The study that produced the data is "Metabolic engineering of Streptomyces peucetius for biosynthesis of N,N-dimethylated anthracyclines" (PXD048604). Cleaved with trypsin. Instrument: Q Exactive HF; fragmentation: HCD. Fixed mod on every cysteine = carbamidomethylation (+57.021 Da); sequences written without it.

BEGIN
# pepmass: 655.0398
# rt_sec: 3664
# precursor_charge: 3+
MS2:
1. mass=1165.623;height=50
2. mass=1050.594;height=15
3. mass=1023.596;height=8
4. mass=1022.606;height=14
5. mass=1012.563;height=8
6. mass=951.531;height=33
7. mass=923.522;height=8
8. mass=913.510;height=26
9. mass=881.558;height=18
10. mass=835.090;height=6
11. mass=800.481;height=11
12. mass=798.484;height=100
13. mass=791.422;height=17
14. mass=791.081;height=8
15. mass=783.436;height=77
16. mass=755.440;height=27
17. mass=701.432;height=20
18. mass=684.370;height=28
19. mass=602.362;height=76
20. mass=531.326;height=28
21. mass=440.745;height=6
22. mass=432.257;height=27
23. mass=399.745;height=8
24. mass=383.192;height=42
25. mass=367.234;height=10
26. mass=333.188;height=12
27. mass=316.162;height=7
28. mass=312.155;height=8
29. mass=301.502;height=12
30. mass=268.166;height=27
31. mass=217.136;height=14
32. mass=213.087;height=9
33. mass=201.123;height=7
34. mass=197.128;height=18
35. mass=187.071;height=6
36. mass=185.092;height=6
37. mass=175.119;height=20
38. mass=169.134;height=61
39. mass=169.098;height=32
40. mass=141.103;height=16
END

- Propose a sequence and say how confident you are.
  DLDRLAVPAVDPVAVVTGR, probability 99%

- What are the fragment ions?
  141.103,int. PA-CO
169.098,int. PA
169.134,int. VP-CO
175.119,y1
185.092,int. DP-CO
197.128,int. VP
201.123,a2
213.087,int. DP
268.166,int. AVP
312.155,int. VDP
316.162,y3-NH3
333.188,y3
367.234,int. VPAV
383.192,int. PAVD
399.745,y8 2+
432.257,y4
440.745,b8 2+
531.326,y5
602.362,y6
684.370,b6
701.432,y7
755.440,a7
783.436,b7
798.484,y8
913.510,y9
951.531,b9
1022.606,a10
1050.594,b10
1165.623,b11

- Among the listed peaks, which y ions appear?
  y1, y3, y4, y5, y6, y7, y8 and y9.